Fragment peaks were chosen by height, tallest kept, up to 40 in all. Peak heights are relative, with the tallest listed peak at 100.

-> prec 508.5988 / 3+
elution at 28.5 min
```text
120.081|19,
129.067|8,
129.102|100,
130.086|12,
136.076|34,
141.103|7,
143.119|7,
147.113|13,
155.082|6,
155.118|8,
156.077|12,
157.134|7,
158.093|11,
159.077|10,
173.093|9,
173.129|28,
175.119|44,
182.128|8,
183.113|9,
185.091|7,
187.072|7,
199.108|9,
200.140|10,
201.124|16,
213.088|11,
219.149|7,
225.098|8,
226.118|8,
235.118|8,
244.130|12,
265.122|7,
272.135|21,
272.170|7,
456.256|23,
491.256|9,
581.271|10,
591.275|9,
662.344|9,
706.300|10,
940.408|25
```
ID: ISIAKAPHDETGER, probability 90%
PTMs: none; Elemental formula: C64H106N20O23; Theoretical neutral mass: 1522.7740 Da; Precursor mass error: +0.4 ppm; Intensity explained: 28%; Backbone bonds with an ion: 5 of 13; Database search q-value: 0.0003; Neutral mass: 1522.775 Da; Order taken from the database: I1-S2, I3-A6, P7-H8, E10-E13
Explained peaks:
```text
120.081|19 <n/a>,
129.067|8 <n/a>,
129.102|100 <n/a>,
130.086|12 <n/a>,
136.076|34 <n/a>,
141.103|7 <n/a>,
143.119|7 <n/a>,
147.113|13 <n/a>,
155.082|6 <n/a>,
155.118|8 <n/a>,
156.077|12 <n/a>,
157.134|7 <n/a>,
158.093|11 <y1-NH3>,
159.077|10 <n/a>,
173.093|9 <n/a>,
173.129|28 <a2>,
175.119|44 <y1>,
182.128|8 <n/a>,
183.113|9 <b2-H2O>,
185.091|7 <n/a>,
187.072|7 <n/a>,
199.108|9 <n/a>,
200.140|10 <n/a>,
201.124|16 <b2>,
213.088|11 <n/a>,
219.149|7 <n/a>,
225.098|8 <n/a>,
226.118|8 <n/a>,
235.118|8 <n/a>,
244.130|12 <n/a>,
265.122|7 <n/a>,
272.135|21 <n/a>,
272.170|7 <n/a>,
456.256|23 <n/a>,
491.256|9 <n/a>,
581.271|10 <n/a>,
591.275|9 <y5>,
662.344|9 <y12^2>,
706.300|10 <y6>,
940.408|25 <y8>
```

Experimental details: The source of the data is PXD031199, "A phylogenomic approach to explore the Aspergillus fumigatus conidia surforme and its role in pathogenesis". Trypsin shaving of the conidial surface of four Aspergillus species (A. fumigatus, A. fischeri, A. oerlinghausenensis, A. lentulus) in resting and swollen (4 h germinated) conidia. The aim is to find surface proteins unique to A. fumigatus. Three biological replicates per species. The sample: material: conidial surface peptides (trypsin shaving); medium: potato dextrose agar. The digest was prepared with trypsin. Acquisition was done on Q Exactive HF.